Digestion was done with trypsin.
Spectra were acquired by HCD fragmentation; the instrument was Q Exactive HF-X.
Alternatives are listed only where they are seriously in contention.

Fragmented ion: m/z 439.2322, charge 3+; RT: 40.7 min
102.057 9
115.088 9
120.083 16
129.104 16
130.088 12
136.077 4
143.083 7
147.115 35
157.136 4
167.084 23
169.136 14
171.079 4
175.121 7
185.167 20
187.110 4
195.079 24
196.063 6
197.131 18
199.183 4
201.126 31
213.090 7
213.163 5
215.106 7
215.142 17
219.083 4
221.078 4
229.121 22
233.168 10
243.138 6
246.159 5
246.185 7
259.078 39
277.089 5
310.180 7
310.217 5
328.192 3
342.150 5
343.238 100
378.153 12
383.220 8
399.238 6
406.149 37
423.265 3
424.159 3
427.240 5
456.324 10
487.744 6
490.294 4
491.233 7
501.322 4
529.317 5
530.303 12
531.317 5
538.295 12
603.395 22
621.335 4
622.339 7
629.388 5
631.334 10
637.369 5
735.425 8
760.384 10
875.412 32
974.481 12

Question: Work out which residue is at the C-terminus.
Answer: R = arginine.

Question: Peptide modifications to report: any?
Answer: No, none to report.

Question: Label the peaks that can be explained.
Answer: y1 at 175.121, y2 at 246.159, y3 at 383.220, y5 at 631.334, y6 at 760.384, y7 at 875.412, y8 at 974.481, y8²⁺ at 487.744, b2 at 229.121, b4-H2O at 423.265, b5-H2O at 538.295, a2 at 201.126, internal IVD at 328.192, imm E at 102.057, imm F at 120.083

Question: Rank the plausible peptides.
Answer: {"VEIVDETFHAR": "99%"}

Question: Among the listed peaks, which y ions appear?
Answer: y1, y2, y3, y5, y6, y7 and y8.